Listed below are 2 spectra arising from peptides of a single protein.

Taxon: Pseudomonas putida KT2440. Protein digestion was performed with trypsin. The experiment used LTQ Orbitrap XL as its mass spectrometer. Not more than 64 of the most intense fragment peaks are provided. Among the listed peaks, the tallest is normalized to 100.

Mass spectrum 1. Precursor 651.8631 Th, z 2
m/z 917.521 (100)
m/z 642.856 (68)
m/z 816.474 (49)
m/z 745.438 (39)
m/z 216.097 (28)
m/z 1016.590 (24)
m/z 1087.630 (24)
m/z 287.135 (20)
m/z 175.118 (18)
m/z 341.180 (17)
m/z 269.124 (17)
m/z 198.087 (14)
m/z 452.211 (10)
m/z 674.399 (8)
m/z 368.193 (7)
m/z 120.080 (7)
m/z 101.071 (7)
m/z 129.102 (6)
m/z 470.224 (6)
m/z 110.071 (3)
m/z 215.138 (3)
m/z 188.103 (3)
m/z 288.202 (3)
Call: QSAVTAAC[Carbamidomethyl]LLLR
Reliability: 99%
Labelled peaks: 101.071 = a1 | 175.118 = y1 | 188.103 = a2 | 198.087 = b2-H2O | 216.097 = b2 | 269.124 = b3-H2O | 287.135 = b3 | 288.202 = y2 | 368.193 = b4-H2O | 470.224 = b5-NH3 | 642.856 = precursor-H2O++ | 674.399 = y5 | 745.438 = y6 | 816.474 = y7 | 917.521 = y8 | 1016.590 = y9 | 1087.630 = y10

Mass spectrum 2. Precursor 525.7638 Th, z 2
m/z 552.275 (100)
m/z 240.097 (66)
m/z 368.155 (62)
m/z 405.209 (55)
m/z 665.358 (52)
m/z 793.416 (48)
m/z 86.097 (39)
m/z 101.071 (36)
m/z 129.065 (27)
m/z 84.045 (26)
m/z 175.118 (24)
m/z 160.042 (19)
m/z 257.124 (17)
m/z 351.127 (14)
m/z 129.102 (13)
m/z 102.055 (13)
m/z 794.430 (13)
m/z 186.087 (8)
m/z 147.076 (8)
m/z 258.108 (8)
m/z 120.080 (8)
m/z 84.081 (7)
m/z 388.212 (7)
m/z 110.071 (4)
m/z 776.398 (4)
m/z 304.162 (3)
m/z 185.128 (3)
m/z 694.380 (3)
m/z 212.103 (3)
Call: EQQLFTER
Reliability: 99%
Labelled peaks: 84.045 = Imm-E-H2O | 86.097 = Imm-L/I | 101.071 = Imm-Q | 102.055 = a1 | 120.080 = Imm-F | 175.118 = y1 | 240.097 = b2-H2O | 257.124 = internal QQ | 258.108 = b2 | 304.162 = y2 | 368.155 = b3-H2O | 388.212 = y6-H2O++ | 405.209 = y3 | 552.275 = y4 | 665.358 = y5 | 776.398 = y6-NH3 | 793.416 = y6

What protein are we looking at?
Glycosyl transferase, group 2 family protein (PP_1792, Q88LY4).

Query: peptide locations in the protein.
QSAVTAACLLLR (670-681), EQQLFTER (747-754).

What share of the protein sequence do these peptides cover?
They cover 20 of 809 residues (2%).